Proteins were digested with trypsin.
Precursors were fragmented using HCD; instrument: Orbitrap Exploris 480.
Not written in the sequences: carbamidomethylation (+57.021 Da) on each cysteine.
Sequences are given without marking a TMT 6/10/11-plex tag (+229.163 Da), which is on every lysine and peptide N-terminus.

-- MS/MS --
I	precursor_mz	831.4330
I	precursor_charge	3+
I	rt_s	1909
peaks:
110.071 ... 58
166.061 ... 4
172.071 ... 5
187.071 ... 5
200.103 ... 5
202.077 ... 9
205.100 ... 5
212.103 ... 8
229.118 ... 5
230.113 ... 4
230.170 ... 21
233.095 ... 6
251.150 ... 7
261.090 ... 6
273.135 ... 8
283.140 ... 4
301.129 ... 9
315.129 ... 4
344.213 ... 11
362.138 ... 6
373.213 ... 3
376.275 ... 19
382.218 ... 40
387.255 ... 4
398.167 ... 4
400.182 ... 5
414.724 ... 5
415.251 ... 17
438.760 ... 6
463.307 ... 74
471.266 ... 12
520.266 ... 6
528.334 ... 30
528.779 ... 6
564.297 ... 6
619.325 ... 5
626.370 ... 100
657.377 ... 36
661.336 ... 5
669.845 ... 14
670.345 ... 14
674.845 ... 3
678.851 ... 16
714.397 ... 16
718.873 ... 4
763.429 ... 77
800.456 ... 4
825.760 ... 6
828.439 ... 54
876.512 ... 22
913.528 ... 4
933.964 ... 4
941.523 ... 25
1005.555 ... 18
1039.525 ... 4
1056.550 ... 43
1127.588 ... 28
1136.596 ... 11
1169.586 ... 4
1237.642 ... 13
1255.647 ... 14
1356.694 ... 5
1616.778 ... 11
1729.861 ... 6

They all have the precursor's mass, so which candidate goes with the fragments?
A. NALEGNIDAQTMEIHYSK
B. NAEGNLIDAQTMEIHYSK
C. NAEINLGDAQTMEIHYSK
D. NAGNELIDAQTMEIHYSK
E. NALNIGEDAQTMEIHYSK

Answer: A, NALEGNIDAQTMEIHYSK.

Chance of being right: 99%
Peak labels: 110.071: immonium H | 172.071: int(GN) | 187.071: int(EG) | 200.103: int(AQ) | 205.100: int(TM-CO) | 212.103: int(QT-H2O) | 229.118: int(ID) | 230.113: int(QT) | 230.170: intact tag | 233.095: int(TM) | 251.150: int(IH) | 261.090: int(ME) | 273.135: int(HY-CO) | 301.129: int(HY) | 315.129: int(DAQ) | 344.213: b(1) | 362.138: int(TME) | 373.213: y(4)-H2O++ | 376.275: y(1) | 382.218: y(4)++ | 387.255: a(2) | 400.182: int(GNID) | 415.251: b(2) | 438.760: y(5)++ | 463.307: y(2) | 528.334: b(3) | 619.325: y(8)++ | 626.370: y(3) | 657.377: b(4) | 674.845: y(9)-NH3++ | 714.397: b(5) | 718.873: y(10)++ | 763.429: y(4) | 825.760: precursor-NH3+++ | 828.439: b(6) | 876.512: y(5) | 913.528: a(7) | 933.964: b(15)++ | 941.523: b(7) | 1005.555: y(6) | 1039.525: y(16)++ | 1056.550: b(8) | 1127.588: b(9) | 1136.596: y(7) | 1237.642: y(8) | 1255.647: b(10) | 1356.694: b(11) | 1616.778: b(13) | 1729.861: b(14)